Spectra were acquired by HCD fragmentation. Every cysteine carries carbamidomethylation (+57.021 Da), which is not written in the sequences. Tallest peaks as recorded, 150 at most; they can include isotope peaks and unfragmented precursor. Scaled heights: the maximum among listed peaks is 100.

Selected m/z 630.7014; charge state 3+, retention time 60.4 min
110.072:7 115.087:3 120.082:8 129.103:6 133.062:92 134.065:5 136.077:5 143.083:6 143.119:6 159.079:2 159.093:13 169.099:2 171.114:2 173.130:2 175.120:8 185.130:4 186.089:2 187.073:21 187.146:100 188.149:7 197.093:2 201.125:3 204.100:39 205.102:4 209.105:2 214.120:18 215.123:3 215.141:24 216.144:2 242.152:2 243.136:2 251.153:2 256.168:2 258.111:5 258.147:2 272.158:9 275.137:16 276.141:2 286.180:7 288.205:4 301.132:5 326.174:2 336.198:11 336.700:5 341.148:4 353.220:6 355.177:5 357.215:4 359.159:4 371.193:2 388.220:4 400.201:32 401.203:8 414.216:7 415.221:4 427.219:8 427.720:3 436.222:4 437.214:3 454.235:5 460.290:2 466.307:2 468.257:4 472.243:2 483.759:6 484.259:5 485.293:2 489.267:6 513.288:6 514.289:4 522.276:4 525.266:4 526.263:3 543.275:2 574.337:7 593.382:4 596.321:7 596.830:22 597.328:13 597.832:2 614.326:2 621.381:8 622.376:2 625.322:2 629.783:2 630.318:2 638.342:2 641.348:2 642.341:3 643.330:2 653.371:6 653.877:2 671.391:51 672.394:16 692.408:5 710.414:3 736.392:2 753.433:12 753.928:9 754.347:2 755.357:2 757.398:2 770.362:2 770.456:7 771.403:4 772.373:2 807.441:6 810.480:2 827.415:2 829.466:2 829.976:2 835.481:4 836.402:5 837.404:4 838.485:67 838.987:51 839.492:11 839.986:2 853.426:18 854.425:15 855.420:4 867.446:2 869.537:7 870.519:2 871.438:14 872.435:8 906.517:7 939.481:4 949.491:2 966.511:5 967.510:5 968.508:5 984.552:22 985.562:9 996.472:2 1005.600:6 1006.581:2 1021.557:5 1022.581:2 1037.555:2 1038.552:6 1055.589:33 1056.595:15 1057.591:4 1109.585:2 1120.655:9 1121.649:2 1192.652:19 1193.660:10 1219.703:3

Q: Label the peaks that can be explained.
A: 175.12 y1, 288.21 y2, 460.29 y4, 574.34 y5, 671.39 y6, 336.20 y6(2+), 770.46 y7, 869.54 y8, 984.55 y9, 1055.59 y10, 1192.65 y11, 596.83 y11(2+), 653.37 y12(2+), 753.43 y14(2+), 838.49 y16(2+), 215.14 b2, 272.16 b3, 1120.66 b11, 1219.70 b12, 1038.55 y10-17, 829.47 y16-18(2+), 187.15 a2, 143.12 int. LG-28, 159.08 int. AD-28, 171.11 int. LG, 173.13 int. LS-28, 186.09 int. NA, 187.07 int. AD, 201.13 int. LS, 209.11 int. HA, 251.15 int. LH, 258.15 int. GLS, 286.18 int. ATI, 437.21 int. LHAD, 110.07 imm(H), 188.15 a2 iso1, 216.14 b2 iso1, 336.70 y6(2+) iso1, 597.33 y11(2+) iso1, 597.83 y11(2+) iso2, 653.88 y12(2+) iso1, 672.39 y6 iso1, 753.93 y14(2+) iso1, 838.99 y16(2+) iso1, 839.49 y16(2+) iso2, 839.99 y16(2+) iso3, 985.56 y9 iso1, 1056.60 y10 iso1, 1057.59 y10 iso2, 1121.65 b11 iso1, 1193.66 y11 iso1

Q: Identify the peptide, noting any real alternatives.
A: TLGLSLLHADVVPNATIR (0.99)